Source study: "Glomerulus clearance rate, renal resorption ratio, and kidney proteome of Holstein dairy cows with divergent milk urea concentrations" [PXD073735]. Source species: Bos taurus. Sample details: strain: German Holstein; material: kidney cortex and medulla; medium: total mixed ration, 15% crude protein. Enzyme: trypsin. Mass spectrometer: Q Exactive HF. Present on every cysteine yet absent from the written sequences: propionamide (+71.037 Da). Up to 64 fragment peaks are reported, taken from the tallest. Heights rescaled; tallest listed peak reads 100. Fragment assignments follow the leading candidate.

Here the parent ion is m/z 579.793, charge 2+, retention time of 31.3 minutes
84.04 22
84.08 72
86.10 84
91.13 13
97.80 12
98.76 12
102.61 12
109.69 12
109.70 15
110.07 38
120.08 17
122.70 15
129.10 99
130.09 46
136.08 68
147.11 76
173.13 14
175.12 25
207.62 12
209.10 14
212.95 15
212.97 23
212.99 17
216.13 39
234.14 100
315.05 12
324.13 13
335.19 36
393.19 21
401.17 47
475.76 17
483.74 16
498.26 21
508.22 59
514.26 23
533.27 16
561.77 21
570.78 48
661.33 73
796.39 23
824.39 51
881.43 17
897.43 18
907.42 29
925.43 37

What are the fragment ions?
147.11 (y1); 234.14 (y2); 335.19 (y3); 498.26 (y4); 401.17 (b3); 514.26 (b4); 661.33 (b5); 824.39 (b6); 925.43 (b7); 129.10 (y1-H2O); 130.09 (y1-NH3); 216.13 (y2-H2O); 907.42 (b7-H2O); 796.39 (a6); 570.78 (precursor-H2O++); 84.04 (E-H2O immonium); 84.08 (K-NH3 immonium); 86.10 (L/I immonium); 120.08 (F immonium); 136.08 (Y immonium)

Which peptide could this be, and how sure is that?
REDIFYTSK [confident]